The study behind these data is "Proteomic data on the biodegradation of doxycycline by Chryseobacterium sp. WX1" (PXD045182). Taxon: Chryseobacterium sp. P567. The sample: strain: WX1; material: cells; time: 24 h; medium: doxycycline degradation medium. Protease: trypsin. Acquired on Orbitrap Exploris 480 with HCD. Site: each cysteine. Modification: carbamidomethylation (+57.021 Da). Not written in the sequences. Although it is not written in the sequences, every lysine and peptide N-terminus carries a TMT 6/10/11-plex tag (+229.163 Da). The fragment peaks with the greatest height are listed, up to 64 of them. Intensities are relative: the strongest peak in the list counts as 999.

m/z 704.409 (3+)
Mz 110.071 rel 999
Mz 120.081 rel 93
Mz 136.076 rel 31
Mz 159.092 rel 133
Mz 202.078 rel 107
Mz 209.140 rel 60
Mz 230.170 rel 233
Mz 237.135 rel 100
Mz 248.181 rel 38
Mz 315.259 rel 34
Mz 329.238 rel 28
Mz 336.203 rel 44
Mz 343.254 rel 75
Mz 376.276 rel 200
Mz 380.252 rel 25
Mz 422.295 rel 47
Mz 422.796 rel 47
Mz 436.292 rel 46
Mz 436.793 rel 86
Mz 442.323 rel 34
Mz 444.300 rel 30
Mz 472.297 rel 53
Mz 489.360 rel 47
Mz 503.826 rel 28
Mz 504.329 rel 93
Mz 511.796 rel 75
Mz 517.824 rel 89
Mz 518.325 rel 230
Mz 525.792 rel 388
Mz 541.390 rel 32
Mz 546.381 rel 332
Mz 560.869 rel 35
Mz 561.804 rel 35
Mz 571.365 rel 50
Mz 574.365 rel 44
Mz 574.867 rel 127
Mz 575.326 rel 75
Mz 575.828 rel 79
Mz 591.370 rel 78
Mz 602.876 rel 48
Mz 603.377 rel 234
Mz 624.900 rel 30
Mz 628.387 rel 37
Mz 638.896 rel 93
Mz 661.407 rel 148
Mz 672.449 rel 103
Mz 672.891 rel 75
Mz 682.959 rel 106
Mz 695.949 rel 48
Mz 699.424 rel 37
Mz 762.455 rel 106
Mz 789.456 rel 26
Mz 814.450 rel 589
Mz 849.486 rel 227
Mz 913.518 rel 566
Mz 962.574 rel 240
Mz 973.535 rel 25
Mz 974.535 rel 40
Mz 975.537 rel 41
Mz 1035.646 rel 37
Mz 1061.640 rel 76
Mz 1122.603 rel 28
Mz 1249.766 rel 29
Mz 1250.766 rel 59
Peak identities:
  376.276 y1
  489.360 y2
  546.381 y3
  661.407 y4
  762.455 y5
  849.486 y6
  962.574 y7
  1061.640 y8
  343.254 b1
  472.297 b2
  571.365 b3
  628.387 b4
  699.424 b5
  814.450 b6
  913.518 b7
  525.792 b8 2+
  575.326 b9 2+
  315.259 a1
  444.300 a2
  209.140 int. VH-CO
  237.135 int. VH
  336.203 int. VHV
  110.071 imm H
  230.170 tag ion
  575.828 b9 2+ M+1
Interpretation: LEVGADVHVLSTN[Deamidated]GLK
How sure: 99%
Mods: deamidation on N13 | Calculated monoisotopic mass: 2110.2040 Da | Share of listed intensity explained: 65% | Cleavages seen: 15 of 15 | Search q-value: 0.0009 | From protein: TonB-dependent receptor (EU348_00040, A0A411DH30) | Residues: 124-139 | Neutral mass: 2110.205 Da | Order taken from the database: none